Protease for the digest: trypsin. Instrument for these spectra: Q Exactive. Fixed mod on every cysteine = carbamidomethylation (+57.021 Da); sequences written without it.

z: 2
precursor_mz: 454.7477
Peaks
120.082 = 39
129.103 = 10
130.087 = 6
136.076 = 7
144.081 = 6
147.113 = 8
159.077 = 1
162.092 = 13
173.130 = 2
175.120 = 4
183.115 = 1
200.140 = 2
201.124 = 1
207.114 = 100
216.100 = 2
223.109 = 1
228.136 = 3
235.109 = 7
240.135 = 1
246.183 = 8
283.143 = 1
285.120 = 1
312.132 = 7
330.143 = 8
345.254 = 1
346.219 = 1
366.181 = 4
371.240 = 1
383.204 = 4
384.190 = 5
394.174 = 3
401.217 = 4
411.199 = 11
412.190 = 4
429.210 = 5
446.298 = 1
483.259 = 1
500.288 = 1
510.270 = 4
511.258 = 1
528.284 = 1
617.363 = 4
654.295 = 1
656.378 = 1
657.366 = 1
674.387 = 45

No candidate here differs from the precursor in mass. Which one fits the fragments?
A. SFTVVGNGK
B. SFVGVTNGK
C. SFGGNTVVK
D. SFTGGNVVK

It is C, SFGGNTVVK.

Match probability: 99%
Peaks accounted for: 120.08 = immonium F | 129.10 = y1-H2O | 130.09 = y1-NH3 | 147.11 = y1 | 173.13 = TV-CO internal | 183.12 = TV-H2O internal | 201.12 = TV internal | 207.11 = a2 | 216.10 = NT internal | 235.11 = b2 | 246.18 = y2 | 330.14 = GGNT internal | 345.25 = y3 | 446.30 = y4 | 617.36 = y6 | 656.38 = y7-H2O | 657.37 = y7-NH3 | 674.39 = y7